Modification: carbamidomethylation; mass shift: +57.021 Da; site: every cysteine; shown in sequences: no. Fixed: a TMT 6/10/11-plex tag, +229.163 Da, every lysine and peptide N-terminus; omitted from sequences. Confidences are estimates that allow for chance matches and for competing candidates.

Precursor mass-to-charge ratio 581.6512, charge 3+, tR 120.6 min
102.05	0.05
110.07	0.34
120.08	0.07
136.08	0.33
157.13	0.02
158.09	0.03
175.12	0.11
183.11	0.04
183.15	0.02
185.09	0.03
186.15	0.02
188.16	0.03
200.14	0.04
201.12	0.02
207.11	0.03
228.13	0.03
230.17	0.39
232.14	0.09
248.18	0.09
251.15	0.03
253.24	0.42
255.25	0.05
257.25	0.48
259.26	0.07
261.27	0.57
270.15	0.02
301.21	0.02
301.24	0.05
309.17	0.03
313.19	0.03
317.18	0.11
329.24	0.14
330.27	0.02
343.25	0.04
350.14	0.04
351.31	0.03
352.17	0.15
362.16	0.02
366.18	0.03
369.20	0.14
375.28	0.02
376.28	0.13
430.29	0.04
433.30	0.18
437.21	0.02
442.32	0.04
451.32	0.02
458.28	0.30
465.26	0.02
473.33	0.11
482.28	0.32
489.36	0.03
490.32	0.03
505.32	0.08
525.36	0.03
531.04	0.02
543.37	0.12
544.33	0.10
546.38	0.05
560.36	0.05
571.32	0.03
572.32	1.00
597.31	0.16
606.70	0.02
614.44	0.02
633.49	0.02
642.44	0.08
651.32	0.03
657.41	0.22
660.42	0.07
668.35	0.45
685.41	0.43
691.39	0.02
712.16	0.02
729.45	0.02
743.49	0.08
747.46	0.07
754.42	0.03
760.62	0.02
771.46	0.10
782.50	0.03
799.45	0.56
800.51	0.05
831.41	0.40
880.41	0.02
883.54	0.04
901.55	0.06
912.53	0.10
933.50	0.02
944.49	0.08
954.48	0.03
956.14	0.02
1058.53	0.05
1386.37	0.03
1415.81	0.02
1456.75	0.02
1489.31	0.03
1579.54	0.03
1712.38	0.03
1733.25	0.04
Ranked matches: {"VENLNLYADIHGR": "very strong, 99%"}
Elemental formula: C74[13C]4H124N21[15N]O23
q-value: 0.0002
Neutral mass: 1741.932 Da
Order not fixed by the main ion series: none
Peak identities:
b3	572.32
b5	799.45
y6	668.35
b4	685.41
y7	831.41
tag ion	230.17
imm. H	110.07
imm. Y	136.08
y4	482.28
b2	458.28
a4	657.41
y5	597.31
y3-NH3	352.17
b1	329.24
y3	369.20
y1	175.12
a3	544.33
a5	771.46
b6	912.53
y2	232.14
y8	944.49
imm. E	102.05
y9	1058.53
a1	301.24
internal-YAD	350.14
a2	430.29
internal-NL-CO	200.14
internal-DIH	366.18
internal-IH	251.15
internal-NL	228.13
y6-NH3	651.32
y1-NH3	158.09
y4-NH3	465.26
internal-ADIH	437.21

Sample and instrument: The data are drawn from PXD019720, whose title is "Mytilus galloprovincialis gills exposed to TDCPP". The biological material was derived from Mytilus galloprovincialis. Sample details: run type: fraction series; material: gills; mixed conditions: control, solvent control (acetone) and TDCPP 10 µg/L at 7 and 28 days; extract: high pH reversed-phase peptide fraction; fraction: fraction 7. The protein sample was treated with trypsin for digestion. Recorded on LTQ Orbitrap Elite.